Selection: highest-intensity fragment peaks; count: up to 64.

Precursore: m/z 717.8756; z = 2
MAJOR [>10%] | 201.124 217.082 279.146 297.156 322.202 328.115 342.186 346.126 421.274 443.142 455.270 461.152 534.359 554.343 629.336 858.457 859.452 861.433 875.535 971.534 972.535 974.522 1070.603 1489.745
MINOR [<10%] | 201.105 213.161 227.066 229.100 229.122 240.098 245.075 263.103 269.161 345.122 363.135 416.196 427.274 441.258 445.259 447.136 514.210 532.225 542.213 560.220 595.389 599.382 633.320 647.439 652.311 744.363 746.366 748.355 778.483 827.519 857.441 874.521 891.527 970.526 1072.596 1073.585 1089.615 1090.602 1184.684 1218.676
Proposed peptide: DTEDVPMILVGNK[Label:2H(4)] [very high]
Molecular formula: C61H99[2H]4N15O22S | Calculated mass: 1433.7374 Da | Precursor error: -0.5 ppm | Share of listed intensity explained: 43% | Cleavages seen: 9 of 12 | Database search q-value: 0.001 | Source protein: Ras-related protein Rap-1A (RAP1A, P62834) | Species: Homo sapiens | Order not shown by the fragments: D1-T2, G11-K13
Annotated peaks:
m/z 875.535: y8
m/z 461.152: b4
m/z 217.082: b2
m/z 455.270: internal PMIL
m/z 328.115: b3-H2O
m/z 534.359: y5
m/z 342.186: internal PMI
m/z 421.274: y4
m/z 346.126: b3
m/z 443.142: b4-H2O
m/z 554.343: internal PMILV
m/z 322.202: y3
m/z 1089.615: y10
m/z 542.213: b5-H2O
m/z 1072.596: y10-NH3
m/z 647.439: y6
m/z 560.220: b5
m/z 532.225: a5
m/z 1218.676: y11
m/z 778.483: y7

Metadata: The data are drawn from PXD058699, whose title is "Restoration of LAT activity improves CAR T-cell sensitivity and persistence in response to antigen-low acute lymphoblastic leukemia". In terms of species, the sample is from Homo sapiens. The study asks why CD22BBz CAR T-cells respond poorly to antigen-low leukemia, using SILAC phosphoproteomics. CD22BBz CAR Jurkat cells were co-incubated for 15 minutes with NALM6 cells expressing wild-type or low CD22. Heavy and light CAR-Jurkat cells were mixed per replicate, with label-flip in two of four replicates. Protein cleavage by trypsin. Instrument for these spectra: Q Exactive HF-X. Charge deconvolution was applied to those fragments whose charge was readable.